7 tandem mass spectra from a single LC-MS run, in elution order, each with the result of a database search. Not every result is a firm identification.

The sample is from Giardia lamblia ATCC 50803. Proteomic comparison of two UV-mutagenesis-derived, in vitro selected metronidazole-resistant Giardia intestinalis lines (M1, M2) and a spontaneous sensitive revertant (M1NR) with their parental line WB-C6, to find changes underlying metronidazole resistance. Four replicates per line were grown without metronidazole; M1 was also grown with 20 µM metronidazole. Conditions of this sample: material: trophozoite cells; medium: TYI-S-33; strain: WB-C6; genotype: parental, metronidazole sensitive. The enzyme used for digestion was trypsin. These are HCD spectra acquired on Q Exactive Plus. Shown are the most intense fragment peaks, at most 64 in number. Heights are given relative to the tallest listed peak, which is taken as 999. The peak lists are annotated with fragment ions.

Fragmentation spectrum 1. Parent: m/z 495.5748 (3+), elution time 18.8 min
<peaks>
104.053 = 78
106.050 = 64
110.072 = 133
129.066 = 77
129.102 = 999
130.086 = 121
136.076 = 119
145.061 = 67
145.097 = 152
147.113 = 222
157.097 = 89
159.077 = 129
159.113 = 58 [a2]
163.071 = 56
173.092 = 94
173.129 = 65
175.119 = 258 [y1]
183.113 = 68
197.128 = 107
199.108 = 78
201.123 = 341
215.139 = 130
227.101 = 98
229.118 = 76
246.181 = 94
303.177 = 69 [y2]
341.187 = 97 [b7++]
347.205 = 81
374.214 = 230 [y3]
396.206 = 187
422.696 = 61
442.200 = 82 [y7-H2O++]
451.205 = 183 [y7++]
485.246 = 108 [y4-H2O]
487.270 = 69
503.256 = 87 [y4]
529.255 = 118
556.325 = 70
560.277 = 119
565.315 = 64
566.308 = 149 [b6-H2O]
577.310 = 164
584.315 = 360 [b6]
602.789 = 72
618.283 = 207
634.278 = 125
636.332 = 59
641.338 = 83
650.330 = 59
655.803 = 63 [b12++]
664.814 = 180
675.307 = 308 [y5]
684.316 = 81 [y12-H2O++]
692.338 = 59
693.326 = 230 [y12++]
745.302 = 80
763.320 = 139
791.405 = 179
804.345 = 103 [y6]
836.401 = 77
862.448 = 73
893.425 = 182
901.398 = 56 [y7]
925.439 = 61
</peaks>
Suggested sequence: VSRPGSPED[+57.0215]EAQR (prob. 30%); or VSRPGSPEDE[+57.0215]AQR (prob. 25%); or VSRPGSPE[+57.0215]DEAQR (prob. 20%); or something unlisted (prob. 25%)
Too few site-determining ions to place the modification firmly.

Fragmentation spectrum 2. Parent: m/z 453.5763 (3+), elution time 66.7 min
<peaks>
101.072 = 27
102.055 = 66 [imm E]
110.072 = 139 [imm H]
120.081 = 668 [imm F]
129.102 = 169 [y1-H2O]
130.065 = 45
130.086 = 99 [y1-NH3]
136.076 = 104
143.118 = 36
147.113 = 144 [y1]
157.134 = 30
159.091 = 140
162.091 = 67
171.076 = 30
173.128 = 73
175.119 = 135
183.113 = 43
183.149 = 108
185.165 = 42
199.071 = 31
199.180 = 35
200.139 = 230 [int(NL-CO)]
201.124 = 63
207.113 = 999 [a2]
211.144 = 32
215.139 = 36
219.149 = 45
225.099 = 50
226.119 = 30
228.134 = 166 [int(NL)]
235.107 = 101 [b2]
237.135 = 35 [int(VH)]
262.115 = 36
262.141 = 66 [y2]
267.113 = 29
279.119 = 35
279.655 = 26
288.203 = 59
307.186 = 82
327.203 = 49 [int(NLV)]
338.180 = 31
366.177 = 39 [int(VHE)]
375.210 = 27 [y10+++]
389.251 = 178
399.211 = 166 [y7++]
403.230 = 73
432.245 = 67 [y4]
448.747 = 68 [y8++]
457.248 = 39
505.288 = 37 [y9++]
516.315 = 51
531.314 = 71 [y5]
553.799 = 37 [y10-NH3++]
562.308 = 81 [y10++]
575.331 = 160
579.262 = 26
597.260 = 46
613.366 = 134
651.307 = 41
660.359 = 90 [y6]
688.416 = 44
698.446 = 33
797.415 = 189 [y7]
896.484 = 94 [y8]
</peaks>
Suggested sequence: SFNLVHEVGLDK with an M+1 precursor (prob. 99%)
Protein: Leucine-rich repeat protein 1 virus receptor protein (GL50803_005795, A8BGG4); Location: 461-472

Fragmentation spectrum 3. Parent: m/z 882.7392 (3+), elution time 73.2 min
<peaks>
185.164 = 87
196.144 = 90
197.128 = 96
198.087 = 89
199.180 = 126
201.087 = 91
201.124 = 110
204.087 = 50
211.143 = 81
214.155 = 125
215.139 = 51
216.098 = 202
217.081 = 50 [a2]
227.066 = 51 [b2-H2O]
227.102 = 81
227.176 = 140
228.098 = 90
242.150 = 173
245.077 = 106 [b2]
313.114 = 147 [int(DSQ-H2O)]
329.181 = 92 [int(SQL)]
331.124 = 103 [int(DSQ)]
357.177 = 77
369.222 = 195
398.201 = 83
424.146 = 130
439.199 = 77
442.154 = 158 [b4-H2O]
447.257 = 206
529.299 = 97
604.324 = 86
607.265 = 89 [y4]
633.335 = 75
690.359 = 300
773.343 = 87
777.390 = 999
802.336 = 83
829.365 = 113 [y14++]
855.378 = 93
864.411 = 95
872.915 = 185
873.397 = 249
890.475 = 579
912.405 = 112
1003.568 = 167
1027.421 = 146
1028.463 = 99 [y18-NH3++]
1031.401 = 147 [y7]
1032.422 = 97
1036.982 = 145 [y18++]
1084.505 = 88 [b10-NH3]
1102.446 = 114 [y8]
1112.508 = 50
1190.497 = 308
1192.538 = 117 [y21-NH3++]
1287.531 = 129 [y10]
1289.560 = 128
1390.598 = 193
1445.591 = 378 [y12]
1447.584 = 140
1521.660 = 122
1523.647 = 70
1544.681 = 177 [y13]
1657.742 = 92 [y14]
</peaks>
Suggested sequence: EDSQLSNTLLVGTNAATC[+57.0215]YHC[+57.0215]YK with an M+1 precursor (prob. 90%)
Protein: Thioredoxin-like domain-containing protein (GL50803_0016404, A8BQ89); Location: 51-73

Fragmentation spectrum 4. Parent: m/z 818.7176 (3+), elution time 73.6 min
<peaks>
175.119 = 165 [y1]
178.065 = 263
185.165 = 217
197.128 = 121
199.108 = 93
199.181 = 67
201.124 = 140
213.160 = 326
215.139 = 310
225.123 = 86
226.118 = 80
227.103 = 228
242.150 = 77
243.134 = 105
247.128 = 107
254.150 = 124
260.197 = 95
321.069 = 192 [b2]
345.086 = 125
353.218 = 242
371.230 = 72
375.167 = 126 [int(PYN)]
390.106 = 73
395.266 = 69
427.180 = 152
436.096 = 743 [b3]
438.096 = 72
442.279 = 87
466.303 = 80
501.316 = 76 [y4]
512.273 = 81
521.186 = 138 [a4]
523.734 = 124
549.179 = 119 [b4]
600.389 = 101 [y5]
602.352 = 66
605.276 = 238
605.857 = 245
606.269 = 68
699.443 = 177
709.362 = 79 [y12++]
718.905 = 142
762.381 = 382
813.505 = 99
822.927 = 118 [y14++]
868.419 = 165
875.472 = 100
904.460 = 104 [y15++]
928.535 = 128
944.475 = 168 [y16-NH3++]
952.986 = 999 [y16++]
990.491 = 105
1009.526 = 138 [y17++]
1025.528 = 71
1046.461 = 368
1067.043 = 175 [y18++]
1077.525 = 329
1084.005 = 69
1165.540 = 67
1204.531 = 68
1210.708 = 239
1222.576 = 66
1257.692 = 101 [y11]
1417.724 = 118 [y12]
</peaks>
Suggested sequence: C[+57.0215]C[+57.0215]DLPYNLC[+57.0215]SNKDNVVNIVR with an M+1 precursor (prob. 99%)
Protein: Ankyrin repeat protein 1 (GL50803_0014859, A8B5K6); Location: 196-215

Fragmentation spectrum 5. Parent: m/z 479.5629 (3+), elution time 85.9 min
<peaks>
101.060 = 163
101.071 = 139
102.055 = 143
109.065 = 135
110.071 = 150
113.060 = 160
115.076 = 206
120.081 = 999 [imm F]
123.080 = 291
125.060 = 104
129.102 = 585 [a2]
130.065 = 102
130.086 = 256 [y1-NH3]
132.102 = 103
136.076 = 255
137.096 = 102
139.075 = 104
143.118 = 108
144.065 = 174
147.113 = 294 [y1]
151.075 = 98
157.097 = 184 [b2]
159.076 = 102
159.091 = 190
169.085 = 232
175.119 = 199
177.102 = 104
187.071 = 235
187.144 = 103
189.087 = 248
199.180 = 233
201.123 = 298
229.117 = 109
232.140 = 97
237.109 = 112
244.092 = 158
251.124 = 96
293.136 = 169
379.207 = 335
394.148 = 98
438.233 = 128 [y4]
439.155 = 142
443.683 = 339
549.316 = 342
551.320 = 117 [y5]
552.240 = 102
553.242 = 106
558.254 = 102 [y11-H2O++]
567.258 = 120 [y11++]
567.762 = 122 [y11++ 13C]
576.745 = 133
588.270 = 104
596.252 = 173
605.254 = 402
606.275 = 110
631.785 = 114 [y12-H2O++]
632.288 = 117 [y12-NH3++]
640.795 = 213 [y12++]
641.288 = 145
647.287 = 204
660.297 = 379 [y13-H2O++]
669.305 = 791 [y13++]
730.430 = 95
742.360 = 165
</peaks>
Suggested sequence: VGFSGTLADIGFSK with a calcium ion in place of two protons (+37.947 Da); the site is not settled (prob. 40%); or something unlisted (prob. 60%)

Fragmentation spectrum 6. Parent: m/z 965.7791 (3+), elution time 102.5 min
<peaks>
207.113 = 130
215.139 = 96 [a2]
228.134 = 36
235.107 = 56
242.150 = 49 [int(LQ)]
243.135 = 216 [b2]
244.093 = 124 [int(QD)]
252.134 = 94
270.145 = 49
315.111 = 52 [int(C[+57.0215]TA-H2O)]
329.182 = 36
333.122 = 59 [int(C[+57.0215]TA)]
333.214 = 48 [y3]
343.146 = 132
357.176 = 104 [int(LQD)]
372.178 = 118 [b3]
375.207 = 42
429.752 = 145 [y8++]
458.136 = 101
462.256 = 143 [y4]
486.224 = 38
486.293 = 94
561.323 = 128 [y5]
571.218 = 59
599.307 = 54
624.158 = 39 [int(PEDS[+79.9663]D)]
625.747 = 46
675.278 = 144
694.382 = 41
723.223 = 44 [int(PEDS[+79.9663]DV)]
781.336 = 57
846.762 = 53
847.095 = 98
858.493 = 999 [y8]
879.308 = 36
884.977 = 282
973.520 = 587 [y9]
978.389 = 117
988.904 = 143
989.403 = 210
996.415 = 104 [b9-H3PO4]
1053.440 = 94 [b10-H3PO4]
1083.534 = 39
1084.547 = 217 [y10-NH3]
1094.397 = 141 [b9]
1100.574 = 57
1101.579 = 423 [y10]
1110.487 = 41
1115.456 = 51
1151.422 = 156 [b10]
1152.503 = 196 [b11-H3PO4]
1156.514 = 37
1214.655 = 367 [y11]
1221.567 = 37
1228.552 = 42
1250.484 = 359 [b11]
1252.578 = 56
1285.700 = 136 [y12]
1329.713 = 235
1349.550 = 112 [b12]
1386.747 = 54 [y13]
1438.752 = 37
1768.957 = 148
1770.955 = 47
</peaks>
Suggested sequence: LEEPEDS[+79.9663]DVGVVC[+57.0215]TALQDPSLVESVK (prob. 90%)
Protein: Kinase, NEK (GL50803_0011390, A8BH18); Location: 483-508

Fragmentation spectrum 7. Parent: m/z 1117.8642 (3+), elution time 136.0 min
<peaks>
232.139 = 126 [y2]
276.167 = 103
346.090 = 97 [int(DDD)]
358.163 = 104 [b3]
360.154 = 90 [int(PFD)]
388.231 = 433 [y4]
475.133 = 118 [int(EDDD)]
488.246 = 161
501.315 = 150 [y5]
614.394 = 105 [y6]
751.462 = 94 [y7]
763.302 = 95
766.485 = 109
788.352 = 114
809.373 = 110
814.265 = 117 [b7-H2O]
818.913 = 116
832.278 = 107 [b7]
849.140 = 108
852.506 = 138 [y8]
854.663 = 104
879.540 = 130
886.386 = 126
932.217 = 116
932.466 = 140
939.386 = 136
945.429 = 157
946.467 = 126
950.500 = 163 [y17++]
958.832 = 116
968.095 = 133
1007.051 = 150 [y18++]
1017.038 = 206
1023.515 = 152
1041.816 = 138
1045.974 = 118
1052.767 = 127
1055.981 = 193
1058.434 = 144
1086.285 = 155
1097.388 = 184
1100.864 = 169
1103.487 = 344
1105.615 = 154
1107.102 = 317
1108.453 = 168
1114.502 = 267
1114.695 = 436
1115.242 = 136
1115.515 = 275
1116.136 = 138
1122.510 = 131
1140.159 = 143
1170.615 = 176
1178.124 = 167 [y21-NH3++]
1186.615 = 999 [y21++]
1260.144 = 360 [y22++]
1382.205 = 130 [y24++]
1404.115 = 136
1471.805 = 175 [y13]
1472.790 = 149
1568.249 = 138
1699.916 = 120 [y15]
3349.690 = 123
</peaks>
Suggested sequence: DLEDDDEFPFDLEADIYNQTLTHLIGVGR with an M+1 precursor (prob. 99%)
Protein: Kinesin-3 (GL50803_00112846, A8B518); Location: 824-852